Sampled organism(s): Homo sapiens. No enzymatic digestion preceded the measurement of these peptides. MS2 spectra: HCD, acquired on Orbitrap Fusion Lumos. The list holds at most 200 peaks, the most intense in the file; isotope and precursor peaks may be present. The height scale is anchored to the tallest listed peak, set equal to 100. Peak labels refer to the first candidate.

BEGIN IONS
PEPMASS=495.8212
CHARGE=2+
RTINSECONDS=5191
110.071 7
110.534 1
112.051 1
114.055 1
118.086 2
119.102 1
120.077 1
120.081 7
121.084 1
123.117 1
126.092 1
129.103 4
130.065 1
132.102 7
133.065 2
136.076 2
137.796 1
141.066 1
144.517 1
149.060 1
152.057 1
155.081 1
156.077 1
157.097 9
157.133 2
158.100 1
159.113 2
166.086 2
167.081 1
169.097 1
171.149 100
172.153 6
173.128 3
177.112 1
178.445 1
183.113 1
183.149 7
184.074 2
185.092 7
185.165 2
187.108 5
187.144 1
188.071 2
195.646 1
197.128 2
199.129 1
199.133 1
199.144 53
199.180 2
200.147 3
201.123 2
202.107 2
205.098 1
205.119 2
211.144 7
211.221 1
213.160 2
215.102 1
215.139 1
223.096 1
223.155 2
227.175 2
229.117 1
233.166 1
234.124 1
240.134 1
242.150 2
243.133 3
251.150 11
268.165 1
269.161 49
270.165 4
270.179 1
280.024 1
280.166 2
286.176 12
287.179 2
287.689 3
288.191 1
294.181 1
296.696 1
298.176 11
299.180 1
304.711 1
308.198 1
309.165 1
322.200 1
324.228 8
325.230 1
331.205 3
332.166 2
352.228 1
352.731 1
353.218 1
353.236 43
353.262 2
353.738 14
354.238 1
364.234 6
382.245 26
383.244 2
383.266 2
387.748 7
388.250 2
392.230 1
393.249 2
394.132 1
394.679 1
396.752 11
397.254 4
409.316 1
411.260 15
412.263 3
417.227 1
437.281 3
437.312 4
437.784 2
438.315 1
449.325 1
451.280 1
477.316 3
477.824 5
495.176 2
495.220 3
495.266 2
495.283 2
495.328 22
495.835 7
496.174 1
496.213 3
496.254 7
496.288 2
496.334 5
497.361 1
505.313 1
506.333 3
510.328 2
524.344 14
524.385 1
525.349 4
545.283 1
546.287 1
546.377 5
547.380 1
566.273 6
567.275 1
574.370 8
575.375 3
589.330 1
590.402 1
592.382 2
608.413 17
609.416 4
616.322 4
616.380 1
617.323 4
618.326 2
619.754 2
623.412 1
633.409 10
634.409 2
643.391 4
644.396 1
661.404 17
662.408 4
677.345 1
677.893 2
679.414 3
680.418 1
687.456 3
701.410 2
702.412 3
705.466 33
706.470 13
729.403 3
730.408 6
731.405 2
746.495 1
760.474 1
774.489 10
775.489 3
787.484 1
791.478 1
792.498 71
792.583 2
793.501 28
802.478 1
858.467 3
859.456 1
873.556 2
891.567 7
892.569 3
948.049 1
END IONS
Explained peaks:
* 132.10 = y1
* 269.16 = y2
* 382.25 = y3
* 608.41 = y5
* 304.71 = y5²⁺
* 705.47 = y6
* 353.24 = y6²⁺
* 792.50 = y7
* 396.75 = y7²⁺
* 891.57 = y8
* 199.14 = b2
* 286.18 = b3
* 251.15 = y2-H2O
* 364.23 = y3-H2O
* 477.32 = y4-H2O
* 774.49 = y7-H2O
* 387.75 = y7-H2O²⁺
* 873.56 = y8-H2O
* 437.28 = y8-H2O²⁺
* 268.17 = b3-H2O
* 171.15 = a2
* 157.10 = int. SP-CO
* 159.11 = int. VS-CO
* 167.08 = int. SP-H2O
* 169.10 = int. VS-H2O
* 183.15 = int. PI-CO
* 185.09 = int. SP
* 187.11 = int. VS
* 199.18 = int. II-CO
* 211.14 = int. PI
* 227.18 = int. II
* 280.17 = int. SPI-H2O
* 298.18 = int. SPI
* 324.23 = int. PII
* 411.26 = int. SPII
* 437.31 = int. PIIL
* 574.37 = int. PIILH
* 110.07 = immonium H
* 158.10 = int. SP-CO+i
* 172.15 = a2+i
* 200.15 = b2+i
* 270.17 = y2+i
* 287.18 = b3+i
* 299.18 = int. SPI+i
* 325.23 = int. PII+i
* 353.74 = y6²⁺+i
* 354.24 = y6²⁺+2i
* 383.24 = y3+i
* 388.25 = y7-H2O²⁺+i
* 397.25 = y7²⁺+i
* 412.26 = int. SPII+i
* 437.78 = y8-H2O²⁺+i
* 438.32 = int. PIIL+i
* 575.38 = int. PIILH+i
* 609.42 = y5+i
* 706.47 = y6+i
* 775.49 = y7-H2O+i
* 793.50 = y7+i
* 892.57 = y8+i
Proposed peptides:
1) VVSPIILHL	very strong
Theoretical neutral mass: 989.6274 Da
Bond coverage: 7 of 8
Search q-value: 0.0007
Protein's organism: Homo sapiens
Precursor neutral mass: 989.628 Da
Stretches of unproven order: none